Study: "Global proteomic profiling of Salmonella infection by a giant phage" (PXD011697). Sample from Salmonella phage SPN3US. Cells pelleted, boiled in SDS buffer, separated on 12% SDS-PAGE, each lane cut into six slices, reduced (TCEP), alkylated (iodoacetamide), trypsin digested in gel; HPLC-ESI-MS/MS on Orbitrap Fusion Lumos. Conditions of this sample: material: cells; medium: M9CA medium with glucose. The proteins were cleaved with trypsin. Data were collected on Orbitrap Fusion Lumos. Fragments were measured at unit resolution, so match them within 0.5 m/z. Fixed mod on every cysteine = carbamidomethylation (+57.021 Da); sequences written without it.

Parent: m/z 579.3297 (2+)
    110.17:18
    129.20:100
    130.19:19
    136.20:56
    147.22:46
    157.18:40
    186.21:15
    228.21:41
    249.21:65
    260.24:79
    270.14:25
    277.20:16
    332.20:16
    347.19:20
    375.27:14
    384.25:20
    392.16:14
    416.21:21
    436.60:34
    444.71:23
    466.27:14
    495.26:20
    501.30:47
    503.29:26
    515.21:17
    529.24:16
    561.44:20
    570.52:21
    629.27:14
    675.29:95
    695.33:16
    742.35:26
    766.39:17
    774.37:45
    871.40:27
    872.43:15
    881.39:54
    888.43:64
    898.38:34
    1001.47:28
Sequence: GVLNVGDKDLK (0.99)
Chemical formula: C50H88N14O17; Mass error: -0.3 ppm; Matched intensity: 65%; Cleavages seen: 8 of 10
Annotation:
    110.17:18 none
    129.20:100 a(2) or y(1)-H2O
    130.19:19 none
    136.20:56 none
    147.22:46 y(1)
    157.18:40 b(2)
    186.21:15 none
    228.21:41 none
    249.21:65 none
    260.24:79 y(2)
    270.14:25 b(3)
    277.20:16 none
    332.20:16 none
    347.19:20 none
    375.27:14 y(3)
    384.25:20 b(4)
    392.16:14 b(8)++
    416.21:21 none
    436.60:34 none
    444.71:23 y(8)++
    466.27:14 b(5)-NH3
    495.26:20 none
    501.30:47 y(9)++
    503.29:26 y(4)
    515.21:17 none
    529.24:16 none
    561.44:20 none
    570.52:21 parent-H2O++
    629.27:14 none
    675.29:95 y(6)
    695.33:16 none
    742.35:26 none
    766.39:17 b(8)-NH3
    774.37:45 y(7)
    871.40:27 y(8)-NH3
    872.43:15 y(8)-NH3 isotope
    881.39:54 b(9)-NH3
    888.43:64 y(8)
    898.38:34 b(9)
    1001.47:28 y(9)